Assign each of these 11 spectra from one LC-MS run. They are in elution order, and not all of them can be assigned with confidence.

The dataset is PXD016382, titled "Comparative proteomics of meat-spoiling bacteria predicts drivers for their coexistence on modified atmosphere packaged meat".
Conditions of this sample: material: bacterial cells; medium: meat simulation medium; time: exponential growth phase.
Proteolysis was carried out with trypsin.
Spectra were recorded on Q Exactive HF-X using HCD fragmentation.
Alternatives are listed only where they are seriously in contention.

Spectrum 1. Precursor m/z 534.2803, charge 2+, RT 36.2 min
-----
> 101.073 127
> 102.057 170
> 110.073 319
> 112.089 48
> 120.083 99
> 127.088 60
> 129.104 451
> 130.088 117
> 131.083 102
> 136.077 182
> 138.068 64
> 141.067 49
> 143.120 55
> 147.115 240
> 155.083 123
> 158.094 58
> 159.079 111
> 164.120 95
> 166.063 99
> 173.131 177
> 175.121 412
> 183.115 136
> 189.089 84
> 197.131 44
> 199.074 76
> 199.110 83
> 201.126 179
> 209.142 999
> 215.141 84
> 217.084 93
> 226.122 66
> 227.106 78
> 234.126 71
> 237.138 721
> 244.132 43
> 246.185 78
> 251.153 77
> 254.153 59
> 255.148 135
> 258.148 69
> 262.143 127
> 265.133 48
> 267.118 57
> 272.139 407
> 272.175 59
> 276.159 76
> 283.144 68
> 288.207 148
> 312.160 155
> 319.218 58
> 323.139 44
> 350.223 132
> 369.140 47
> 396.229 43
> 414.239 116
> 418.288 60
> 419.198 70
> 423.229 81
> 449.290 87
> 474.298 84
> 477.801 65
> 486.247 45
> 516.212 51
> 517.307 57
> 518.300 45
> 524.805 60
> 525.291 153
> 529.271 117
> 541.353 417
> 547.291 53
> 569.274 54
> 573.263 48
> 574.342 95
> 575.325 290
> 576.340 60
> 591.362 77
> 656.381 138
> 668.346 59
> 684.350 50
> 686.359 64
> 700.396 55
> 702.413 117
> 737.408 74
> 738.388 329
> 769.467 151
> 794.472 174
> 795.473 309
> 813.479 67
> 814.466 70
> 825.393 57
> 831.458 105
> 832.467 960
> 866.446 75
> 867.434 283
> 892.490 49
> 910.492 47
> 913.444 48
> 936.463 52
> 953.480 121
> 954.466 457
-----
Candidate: ISEYGTQ(deam)LR (prob. 98%)
Calculated mass: 1066.5295 Da
Peak annotations: y1 = 175.12 | y2 = 288.21 | y4 = 518.30 | y5 = 575.33 | y6 = 738.39 | y7 = 867.43 | y8 = 954.47 | b2 = 201.13 | y1-NH3 = 158.09 | y8-H2O = 936.46 | b2-H2O = 183.12 | b3-H2O = 312.16 | a2 = 173.13 | imm. E = 102.06 | imm. R-NH3 = 112.09 | imm. Y = 136.08

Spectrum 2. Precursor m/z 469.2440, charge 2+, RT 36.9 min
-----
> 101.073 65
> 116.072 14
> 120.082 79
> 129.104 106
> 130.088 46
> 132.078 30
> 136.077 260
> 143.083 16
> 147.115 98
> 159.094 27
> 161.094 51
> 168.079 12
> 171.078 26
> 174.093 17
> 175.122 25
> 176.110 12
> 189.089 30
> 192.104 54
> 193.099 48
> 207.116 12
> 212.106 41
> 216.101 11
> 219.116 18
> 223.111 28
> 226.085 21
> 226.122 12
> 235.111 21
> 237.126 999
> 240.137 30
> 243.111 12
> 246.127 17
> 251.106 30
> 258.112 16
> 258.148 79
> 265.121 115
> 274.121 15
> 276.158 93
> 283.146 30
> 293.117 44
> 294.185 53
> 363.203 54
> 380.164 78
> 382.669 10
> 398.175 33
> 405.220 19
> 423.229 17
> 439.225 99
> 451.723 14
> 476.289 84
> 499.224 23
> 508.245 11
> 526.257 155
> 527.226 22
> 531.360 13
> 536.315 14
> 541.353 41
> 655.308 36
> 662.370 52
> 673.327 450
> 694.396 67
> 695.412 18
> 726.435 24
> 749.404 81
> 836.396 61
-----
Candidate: TSSWITSR (prob. 85%)
Calculated mass: 936.4665 Da
Peak annotations: y1 = 175.12 | y3 = 363.20 | y4 = 476.29 | y5 = 662.37 | y6 = 749.40 | b2 = 189.09 | b2-H2O = 171.08 | b3-H2O = 258.11 | a2 = 161.09 | imm. W = 159.09

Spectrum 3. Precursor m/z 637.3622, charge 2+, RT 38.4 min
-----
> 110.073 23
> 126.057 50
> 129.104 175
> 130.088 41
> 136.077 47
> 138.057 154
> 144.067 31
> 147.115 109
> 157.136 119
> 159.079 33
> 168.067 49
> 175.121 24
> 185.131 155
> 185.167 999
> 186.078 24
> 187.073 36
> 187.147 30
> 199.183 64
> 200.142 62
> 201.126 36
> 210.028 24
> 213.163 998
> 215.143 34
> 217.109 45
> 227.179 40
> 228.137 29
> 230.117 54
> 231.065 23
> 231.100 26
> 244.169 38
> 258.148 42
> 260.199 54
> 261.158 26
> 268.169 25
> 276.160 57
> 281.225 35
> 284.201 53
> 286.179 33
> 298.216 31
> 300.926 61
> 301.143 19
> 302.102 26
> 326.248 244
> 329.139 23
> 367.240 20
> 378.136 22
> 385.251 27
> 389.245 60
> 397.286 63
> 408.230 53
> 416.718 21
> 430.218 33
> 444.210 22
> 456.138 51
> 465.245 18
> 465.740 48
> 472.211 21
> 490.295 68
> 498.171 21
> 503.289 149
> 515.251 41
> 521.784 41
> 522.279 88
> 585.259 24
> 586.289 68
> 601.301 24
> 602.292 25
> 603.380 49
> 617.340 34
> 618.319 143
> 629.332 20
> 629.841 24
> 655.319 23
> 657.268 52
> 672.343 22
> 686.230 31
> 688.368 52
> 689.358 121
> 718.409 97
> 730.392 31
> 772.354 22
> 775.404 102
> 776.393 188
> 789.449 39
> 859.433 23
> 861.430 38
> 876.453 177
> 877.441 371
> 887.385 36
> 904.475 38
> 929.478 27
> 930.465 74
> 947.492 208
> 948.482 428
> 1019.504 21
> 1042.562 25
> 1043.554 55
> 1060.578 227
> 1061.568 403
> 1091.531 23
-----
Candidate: VIIATSAN(deam)NIEK (prob. 95%)
Calculated mass: 1272.6925 Da
Peak annotations: y1 = 147.12 | y2 = 276.16 | y3 = 389.25 | y4 = 503.29 | y5 = 618.32 | y6 = 689.36 | y7 = 776.39 | y8 = 877.44 | y9 = 948.48 | y10 = 1061.57 | b2 = 213.16 | b3 = 326.25 | b4 = 397.29 | y1-H2O = 129.10 | y1-NH3 = 130.09 | y2-H2O = 258.15 | y5-NH3 = 601.30 | y8-H2O = 859.43 | y8-H2O 2+ = 430.22 | y9-H2O = 930.47 | y9-H2O 2+ = 465.74 | y10-H2O = 1043.55 | y10-H2O 2+ = 522.28 | a2 = 185.17 | int(IA-CO) = 157.14 | int(SA) = 159.08 | int(IA) = 185.13 | int(AN(deam)) = 187.07 | int(II-CO) = 199.18 | int(NI-CO) = 200.14 | int(II) = 227.18 | int(NI) = 228.14 | int(IAT-H2O) = 268.17 | int(IAT) = 286.18 | int(IIA) = 298.22 | int(N(deam)NIE) = 472.21

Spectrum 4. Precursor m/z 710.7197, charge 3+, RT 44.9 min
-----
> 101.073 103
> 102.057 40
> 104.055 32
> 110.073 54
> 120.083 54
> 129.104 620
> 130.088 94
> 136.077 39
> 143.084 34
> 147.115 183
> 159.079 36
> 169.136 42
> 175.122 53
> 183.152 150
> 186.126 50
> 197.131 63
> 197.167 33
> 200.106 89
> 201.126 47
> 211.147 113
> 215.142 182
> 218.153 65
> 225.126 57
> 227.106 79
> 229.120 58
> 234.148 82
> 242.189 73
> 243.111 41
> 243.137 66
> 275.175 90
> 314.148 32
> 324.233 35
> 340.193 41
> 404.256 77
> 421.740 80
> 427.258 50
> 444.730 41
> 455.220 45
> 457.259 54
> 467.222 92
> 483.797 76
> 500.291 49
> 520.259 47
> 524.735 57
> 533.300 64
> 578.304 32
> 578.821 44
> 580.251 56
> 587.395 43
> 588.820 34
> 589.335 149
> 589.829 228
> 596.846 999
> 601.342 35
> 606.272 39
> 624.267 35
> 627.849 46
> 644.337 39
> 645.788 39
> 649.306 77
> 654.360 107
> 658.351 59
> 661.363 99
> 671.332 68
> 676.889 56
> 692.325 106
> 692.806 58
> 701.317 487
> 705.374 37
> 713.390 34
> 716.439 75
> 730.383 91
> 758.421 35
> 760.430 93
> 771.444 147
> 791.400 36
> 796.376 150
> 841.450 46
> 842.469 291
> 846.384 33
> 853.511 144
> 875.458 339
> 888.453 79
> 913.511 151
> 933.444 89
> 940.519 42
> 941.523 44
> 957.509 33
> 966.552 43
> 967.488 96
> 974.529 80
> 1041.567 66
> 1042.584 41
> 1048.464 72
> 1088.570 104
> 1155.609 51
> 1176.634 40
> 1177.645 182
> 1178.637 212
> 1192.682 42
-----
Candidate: KGIEETIAAQNVDVQEGLSK selected as M+1 (prob. 99%)
Calculated mass: 2128.1012 Da
Peak annotations: y1 = 147.12 | y2 = 234.15 | y4 = 404.26 | y5 = 533.30 | y6 = 661.36 | y7 = 760.43 | y8 = 875.46 | y9 = 974.53 | y10 = 1088.57 | y12 2+ = 644.34 | b2 = 186.13 | b6 = 658.35 | b7 = 771.44 | b8 = 842.47 | b8 2+ = 421.74 | b9 = 913.51 | b9 2+ = 457.26 | b10 = 1041.57 | b11 = 1155.61 | b11 2+ = 578.30 | b12 2+ = 627.85 | y1-H2O = 129.10 | y1-NH3 = 130.09 | y9-NH3 = 957.51 | int(AQN) = 314.15 | imm. Q = 101.07 | imm. E = 102.06

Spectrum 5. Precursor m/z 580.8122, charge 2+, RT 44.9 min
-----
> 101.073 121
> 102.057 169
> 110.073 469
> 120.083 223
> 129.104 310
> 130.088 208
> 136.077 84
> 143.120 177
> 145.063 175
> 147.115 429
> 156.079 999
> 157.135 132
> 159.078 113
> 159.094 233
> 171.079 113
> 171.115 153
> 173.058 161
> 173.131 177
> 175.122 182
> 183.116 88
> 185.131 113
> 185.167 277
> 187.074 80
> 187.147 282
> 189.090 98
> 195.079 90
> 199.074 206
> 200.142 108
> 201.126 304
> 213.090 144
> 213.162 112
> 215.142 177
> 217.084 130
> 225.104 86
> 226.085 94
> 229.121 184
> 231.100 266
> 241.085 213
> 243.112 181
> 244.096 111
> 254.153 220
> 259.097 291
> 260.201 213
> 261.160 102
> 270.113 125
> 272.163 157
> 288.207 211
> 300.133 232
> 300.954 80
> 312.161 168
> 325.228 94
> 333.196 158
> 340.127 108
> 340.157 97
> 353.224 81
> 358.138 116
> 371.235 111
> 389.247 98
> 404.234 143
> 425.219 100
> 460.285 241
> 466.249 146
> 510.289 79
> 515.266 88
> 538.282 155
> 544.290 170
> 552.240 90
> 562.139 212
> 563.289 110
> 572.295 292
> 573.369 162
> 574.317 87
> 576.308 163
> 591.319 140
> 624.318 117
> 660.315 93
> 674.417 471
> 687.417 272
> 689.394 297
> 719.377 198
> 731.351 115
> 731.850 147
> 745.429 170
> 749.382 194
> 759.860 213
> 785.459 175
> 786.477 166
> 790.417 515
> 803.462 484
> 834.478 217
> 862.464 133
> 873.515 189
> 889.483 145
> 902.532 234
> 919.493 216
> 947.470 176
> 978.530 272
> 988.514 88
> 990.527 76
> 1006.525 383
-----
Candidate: EEVETLAELK (prob. 99%)
Calculated mass: 1159.5972 Da
Peak annotations: y1 = 147.12 | y2 = 260.20 | y3 = 389.25 | y4 = 460.29 | y5 = 573.37 | y6 = 674.42 | y7 = 803.46 | y8 = 902.53 | b2 = 259.10 | y1-H2O = 129.10 | y1-NH3 = 130.09 | y3-H2O = 371.24 | y7-H2O = 785.46 | b2-H2O = 241.09 | b3-H2O = 340.16 | a1 = 102.06 | a2 = 231.10 | parent-NH3 2+ = 572.30

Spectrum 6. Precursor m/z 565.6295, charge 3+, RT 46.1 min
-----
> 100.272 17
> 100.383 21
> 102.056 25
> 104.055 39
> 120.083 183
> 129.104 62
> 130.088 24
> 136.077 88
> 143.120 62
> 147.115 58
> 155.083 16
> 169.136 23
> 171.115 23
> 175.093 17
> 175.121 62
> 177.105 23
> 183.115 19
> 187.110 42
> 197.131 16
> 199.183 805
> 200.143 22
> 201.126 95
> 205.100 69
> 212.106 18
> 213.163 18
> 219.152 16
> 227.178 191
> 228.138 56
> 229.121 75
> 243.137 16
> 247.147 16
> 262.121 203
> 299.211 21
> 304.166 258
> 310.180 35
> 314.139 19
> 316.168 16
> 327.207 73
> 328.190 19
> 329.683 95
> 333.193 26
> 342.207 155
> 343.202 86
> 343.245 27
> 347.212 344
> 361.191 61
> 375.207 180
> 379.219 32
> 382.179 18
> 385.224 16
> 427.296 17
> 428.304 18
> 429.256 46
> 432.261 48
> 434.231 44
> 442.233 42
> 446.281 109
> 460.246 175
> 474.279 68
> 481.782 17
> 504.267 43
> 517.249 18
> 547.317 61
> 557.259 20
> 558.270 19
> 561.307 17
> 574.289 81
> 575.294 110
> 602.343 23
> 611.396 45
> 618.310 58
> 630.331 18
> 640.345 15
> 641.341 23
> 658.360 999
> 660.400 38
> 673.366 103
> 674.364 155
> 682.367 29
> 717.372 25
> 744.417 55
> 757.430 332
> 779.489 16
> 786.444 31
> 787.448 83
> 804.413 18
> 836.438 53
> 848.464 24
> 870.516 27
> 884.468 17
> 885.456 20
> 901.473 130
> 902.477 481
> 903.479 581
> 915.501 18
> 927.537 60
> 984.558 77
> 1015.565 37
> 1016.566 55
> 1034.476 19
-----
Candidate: KMAGELSEGMILSAEK selected as M+1 (prob. 80%)
Peak annotations: y1 = 147.12 | y4 = 434.23 | y5 = 547.32 | y6 = 660.40 | y8 = 848.46 | b5 = 517.25 | b6 = 630.33 | b7 = 717.37 | b10 = 1034.48 | b11 2+ = 574.29 | y1-H2O = 129.10 | y1-NH3 = 130.09 | a6 = 602.34 | imm. E = 102.06 | imm. M = 104.06

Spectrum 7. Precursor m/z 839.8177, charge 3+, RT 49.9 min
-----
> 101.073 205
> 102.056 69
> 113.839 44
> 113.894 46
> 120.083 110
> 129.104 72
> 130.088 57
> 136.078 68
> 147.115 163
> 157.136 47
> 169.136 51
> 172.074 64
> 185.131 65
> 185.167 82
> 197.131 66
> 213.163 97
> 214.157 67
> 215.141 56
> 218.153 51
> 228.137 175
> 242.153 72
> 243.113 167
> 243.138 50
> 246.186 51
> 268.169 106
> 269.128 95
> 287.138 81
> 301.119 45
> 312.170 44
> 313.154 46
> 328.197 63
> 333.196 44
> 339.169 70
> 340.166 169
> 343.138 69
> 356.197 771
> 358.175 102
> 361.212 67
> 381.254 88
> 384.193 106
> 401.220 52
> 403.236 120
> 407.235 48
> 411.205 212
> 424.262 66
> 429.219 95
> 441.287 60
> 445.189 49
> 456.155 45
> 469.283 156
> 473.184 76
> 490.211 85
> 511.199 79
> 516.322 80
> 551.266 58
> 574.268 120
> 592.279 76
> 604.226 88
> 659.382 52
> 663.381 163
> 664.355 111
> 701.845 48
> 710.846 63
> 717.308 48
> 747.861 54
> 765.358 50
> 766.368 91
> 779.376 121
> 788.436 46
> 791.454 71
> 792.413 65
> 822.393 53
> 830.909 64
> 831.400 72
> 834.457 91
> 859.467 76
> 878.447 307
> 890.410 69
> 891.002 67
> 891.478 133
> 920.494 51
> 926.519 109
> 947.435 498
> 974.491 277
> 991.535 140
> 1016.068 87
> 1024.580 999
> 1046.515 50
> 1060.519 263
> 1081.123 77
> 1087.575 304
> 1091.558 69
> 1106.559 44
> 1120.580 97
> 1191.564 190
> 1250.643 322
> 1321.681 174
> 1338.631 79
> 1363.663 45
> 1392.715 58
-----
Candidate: INQLPVAIVNQDNASRPLANQLK selected as M+1 (prob. 90%)
Calculated mass: 2515.3871 Da
Peak annotations: y1 = 147.12 | y15 2+ = 834.46 | y16 2+ = 891.00 | y17 2+ = 926.52 | y19 2+ = 1024.58 | y20 2+ = 1081.12 | b2 = 228.14 | b3 = 356.20 | b4 = 469.28 | y1-H2O = 129.10 | y1-NH3 = 130.09 | y19-NH3 2+ = 1016.07 | b3-NH3 = 339.17 | a4 = 441.29 | int(PVA) = 268.17 | int(DNA) = 301.12 | int(LPVA) = 381.25 | imm. Q = 101.07

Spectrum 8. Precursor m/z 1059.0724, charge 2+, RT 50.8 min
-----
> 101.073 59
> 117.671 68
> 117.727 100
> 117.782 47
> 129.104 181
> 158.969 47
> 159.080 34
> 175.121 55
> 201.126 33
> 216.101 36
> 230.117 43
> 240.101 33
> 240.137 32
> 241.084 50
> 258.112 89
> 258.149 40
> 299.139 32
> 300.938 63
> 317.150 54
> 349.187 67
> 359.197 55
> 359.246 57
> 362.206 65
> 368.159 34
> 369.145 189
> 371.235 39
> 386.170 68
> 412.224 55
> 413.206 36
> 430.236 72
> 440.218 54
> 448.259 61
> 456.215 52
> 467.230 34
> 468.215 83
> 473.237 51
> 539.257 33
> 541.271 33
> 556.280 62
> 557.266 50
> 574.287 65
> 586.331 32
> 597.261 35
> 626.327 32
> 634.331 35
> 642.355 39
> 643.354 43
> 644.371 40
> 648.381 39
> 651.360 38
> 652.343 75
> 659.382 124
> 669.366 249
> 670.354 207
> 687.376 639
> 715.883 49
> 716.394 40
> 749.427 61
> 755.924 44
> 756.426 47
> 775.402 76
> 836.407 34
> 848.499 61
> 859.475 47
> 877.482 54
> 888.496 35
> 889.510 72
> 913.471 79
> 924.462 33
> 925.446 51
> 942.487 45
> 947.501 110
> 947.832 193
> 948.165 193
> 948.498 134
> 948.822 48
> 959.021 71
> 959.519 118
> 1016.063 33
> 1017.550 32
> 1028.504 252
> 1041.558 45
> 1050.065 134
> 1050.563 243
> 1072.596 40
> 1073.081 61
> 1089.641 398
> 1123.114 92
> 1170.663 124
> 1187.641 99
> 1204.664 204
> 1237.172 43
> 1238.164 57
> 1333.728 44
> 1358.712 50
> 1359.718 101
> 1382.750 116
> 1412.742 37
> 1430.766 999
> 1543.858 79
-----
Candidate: KETNTLPEN(deam)GAIVTSIVSSR (prob. 99%)
Calculated mass: 2116.1012 Da
Peak annotations: y1 = 175.12 | y3 = 349.19 | y4 = 448.26 | y6 = 648.38 | y7 = 749.43 | y8 = 848.50 | y11 = 1089.64 | y12 = 1204.66 | y13 = 1333.73 | y14 = 1430.77 | y14 2+ = 715.88 | y15 = 1543.86 | b2 = 258.15 | b3 = 359.20 | b4 = 473.24 | b5 = 574.29 | b6 = 687.38 | b8 = 913.47 | b9 = 1028.50 | y11-NH3 = 1072.60 | y12-NH3 = 1187.64 | y14-H2O = 1412.74 | b2-H2O = 240.14 | b4-NH3 = 456.22 | b5-H2O = 556.28 | b5-NH3 = 557.27 | b6-H2O = 669.37 | b6-NH3 = 670.35 | b12-H2O 2+ = 626.33 | a6 = 659.38 | parent-H2O 2+ = 1050.07 | parent-NH3 2+ = 1050.56 | int(VT) = 201.13 | int(TN) = 216.10 | int(TNT-H2O) = 299.14 | int(TNT) = 317.15 | int(TNTL) = 430.24

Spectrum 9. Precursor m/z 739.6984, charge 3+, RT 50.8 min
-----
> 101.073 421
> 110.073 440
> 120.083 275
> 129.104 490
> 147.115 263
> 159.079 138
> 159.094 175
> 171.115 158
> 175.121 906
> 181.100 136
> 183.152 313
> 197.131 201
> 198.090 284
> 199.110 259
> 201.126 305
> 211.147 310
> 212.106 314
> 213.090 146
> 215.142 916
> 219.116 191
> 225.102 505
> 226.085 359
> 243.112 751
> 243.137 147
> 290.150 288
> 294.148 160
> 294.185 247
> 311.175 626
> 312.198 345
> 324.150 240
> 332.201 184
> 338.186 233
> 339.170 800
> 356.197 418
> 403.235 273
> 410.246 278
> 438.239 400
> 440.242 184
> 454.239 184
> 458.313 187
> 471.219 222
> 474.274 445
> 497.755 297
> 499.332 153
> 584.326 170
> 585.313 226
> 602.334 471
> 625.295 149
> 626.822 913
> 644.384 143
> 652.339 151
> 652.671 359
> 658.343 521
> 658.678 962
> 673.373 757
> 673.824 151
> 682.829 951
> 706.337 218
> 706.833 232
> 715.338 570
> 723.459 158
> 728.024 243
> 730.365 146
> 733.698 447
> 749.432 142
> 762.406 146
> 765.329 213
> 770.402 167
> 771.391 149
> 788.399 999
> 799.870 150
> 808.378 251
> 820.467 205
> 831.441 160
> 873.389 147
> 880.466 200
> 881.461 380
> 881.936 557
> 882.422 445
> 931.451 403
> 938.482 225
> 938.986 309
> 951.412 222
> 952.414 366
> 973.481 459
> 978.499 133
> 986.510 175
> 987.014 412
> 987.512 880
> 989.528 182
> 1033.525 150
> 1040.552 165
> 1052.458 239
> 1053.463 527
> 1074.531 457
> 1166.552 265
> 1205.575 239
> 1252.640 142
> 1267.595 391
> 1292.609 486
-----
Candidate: QNIVFWHSMTGQN(deam)AQAIDR (prob. 99%)
Calculated mass: 2216.0433 Da
Peak annotations: y1 = 175.12 | y2 = 290.15 | y3 = 403.24 | y4 = 474.27 | y6 = 673.37 | y7 = 788.40 | y9 = 973.48 | y10 = 1074.53 | y11 = 1205.58 | y12 = 1292.61 | y16 2+ = 931.45 | b2 = 243.11 | b3 = 356.20 | b5 = 602.33 | b14 2+ = 808.38 | b2-H2O = 225.10 | b2-NH3 = 226.09 | b3-H2O = 338.19 | b3-NH3 = 339.17 | b4-NH3 = 438.24 | b5-H2O = 584.33 | b5-NH3 = 585.31 | b6-H2O = 770.40 | b6-NH3 = 771.39 | b7-H2O 2+ = 454.24 | b8-H2O 2+ = 497.76 | b12-H2O 2+ = 706.34 | b12-NH3 2+ = 706.83 | b14-NH3 2+ = 799.87 | a1 = 101.07 | parent-H2O 3+ = 733.70 | int(TG) = 159.08 | int(WH) = 324.15 | int(FWH) = 471.22 | imm. H = 110.07 | imm. F = 120.08 | imm. W = 159.09

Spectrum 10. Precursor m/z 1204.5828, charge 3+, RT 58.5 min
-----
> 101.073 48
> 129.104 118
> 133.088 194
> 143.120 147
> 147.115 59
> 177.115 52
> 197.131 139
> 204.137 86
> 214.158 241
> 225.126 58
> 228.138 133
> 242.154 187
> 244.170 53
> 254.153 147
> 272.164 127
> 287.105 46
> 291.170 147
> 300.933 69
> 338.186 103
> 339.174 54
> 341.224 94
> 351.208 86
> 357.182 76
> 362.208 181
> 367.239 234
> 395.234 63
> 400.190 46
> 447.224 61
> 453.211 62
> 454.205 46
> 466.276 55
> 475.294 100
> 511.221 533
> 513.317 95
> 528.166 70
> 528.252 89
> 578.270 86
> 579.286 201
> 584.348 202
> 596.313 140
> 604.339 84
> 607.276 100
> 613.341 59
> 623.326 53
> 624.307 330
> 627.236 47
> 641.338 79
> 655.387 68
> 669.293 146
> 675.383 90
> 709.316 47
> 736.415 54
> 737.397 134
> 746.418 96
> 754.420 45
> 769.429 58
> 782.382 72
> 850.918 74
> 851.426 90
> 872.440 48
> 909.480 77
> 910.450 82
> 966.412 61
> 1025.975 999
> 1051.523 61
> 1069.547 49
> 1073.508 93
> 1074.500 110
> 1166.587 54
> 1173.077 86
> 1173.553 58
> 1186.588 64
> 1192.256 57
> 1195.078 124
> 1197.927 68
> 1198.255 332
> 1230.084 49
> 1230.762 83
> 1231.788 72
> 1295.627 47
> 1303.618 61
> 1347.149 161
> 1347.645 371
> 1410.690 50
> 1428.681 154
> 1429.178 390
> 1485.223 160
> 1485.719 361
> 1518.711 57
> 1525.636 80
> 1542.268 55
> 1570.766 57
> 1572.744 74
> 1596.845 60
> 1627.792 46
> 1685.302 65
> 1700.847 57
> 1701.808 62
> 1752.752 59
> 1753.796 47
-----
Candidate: QLDNGILYSFDQDDTAIKYNEEQYAAEIASGK selected as M+2 (prob. 98%)
Calculated mass: 3608.6795 Da
Peak annotations: y1 = 147.12 | y2 = 204.14 | y3 = 291.17 | y4 = 362.21 | y5 = 475.29 | y6 = 604.34 | y7 = 675.38 | y8 = 746.42 | y9 = 909.48 | y11 = 1166.59 | y12 = 1295.63 | y14 = 1572.74 | y15 = 1700.85 | y15 2+ = 850.92 | y22 2+ = 1230.08 | y23 2+ = 1303.62 | y26 2+ = 1485.22 | b2 = 242.15 | b3 = 357.18 | b5 = 528.25 | b6 = 641.34 | b7 = 754.42 | y1-H2O = 129.10 | b2-NH3 = 225.13 | b3-H2O = 339.17 | b5-NH3 = 511.22 | b6-H2O = 623.33 | b6-NH3 = 624.31 | b7-H2O = 736.42 | b7-NH3 = 737.40 | a1 = 101.07 | a2 = 214.16 | a6 = 613.34 | int(IAS-H2O) = 254.15 | int(IAS) = 272.16 | int(DNG) = 287.11 | int(LDNG) = 400.19 | y15 2+ isotope = 851.43 | y26 2+ isotope = 1485.72

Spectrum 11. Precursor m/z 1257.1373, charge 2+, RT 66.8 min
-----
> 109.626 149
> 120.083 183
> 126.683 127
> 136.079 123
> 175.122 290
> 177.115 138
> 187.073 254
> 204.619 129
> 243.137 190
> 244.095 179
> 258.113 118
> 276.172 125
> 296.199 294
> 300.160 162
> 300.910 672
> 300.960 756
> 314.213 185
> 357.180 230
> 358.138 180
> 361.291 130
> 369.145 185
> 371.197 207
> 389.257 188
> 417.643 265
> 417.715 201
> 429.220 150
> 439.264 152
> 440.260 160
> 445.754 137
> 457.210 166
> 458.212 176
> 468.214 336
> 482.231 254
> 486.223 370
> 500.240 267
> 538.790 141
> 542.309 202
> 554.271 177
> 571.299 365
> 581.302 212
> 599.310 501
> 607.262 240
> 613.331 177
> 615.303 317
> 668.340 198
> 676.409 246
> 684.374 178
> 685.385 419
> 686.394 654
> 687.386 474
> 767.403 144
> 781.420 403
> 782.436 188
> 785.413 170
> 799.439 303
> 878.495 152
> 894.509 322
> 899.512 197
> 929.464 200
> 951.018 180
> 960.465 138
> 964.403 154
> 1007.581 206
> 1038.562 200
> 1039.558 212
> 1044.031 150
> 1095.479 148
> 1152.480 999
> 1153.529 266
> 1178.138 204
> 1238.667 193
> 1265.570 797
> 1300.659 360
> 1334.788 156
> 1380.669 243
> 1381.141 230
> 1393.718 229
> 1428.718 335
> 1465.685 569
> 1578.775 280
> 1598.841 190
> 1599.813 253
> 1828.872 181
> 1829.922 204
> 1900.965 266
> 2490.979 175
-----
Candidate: EAGELLATEGIQ(deam)FDQAYTSVLTR (prob. 60%)
Peak annotations: y1 = 175.12 | y2 = 276.17 | y3 = 389.26 | y6 = 676.41 | y9 = 1038.56 | y11 = 1300.66 | y14 = 1599.81 | y16 = 1829.92 | y17 = 1900.97 | b3 = 258.11 | b5 = 500.24 | b6 = 613.33 | b7 = 684.37 | b8 = 785.41 | b4-H2O = 369.15 | b5-H2O = 482.23 | b8-H2O = 767.40 | imm. F = 120.08 | imm. Y = 136.08 | y9 isotope = 1039.56